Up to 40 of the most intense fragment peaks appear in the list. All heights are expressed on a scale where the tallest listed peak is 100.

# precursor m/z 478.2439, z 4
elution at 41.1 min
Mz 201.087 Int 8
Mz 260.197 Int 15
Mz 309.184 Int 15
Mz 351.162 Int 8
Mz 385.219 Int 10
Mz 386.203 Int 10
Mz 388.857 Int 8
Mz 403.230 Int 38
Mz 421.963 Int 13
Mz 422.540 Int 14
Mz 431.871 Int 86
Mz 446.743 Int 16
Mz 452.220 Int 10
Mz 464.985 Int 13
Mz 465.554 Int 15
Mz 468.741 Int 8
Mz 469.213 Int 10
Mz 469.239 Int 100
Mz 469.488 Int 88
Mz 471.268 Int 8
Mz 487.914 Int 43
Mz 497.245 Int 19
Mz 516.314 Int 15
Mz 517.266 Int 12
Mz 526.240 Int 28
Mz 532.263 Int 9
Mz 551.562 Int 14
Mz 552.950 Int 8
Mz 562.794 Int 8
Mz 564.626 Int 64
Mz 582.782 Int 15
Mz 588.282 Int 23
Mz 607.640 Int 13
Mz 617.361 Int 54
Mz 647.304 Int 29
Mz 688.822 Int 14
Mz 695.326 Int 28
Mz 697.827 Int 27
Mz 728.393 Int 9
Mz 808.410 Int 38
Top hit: AETAHRC[Carbamidomethyl]PQLETLQQK, probability 90%
PTMs: carbamidomethylation on C7
Chemical formula: C79H132N26O27S
Matched intensity: 40%
Backbone bonds with an ion: 6 of 15
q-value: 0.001
Source protein: Huntingtin-associated protein 1 (Hap1, O35668)
Position in protein: 258-273
Organism: Mus musculus
Precursor neutral mass: 1908.946 Da
Residues the ladder does not order: A1-E2, T3-Q9, Q14-K16
Marked peaks:
b11^3+ 431.87
y5 617.36
y3 403.23
b11^2+ 647.30
b9^2+ 526.24
b12^2+ 697.83
y4 516.31
b12^3+ 465.55
b10^2+ 582.78
y5^2+ 309.18
b12-H2O^2+ 688.82
y3-H2O 385.22
y3-NH3 386.20
y6-H2O 728.39
b9^3+ 351.16
b2 201.09
b10^3+ 388.86

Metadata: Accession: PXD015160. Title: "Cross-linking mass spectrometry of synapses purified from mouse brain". Sample: Mus musculus. Protein digestion was performed with trypsin. Data were collected with CID fragmentation on LTQ Orbitrap.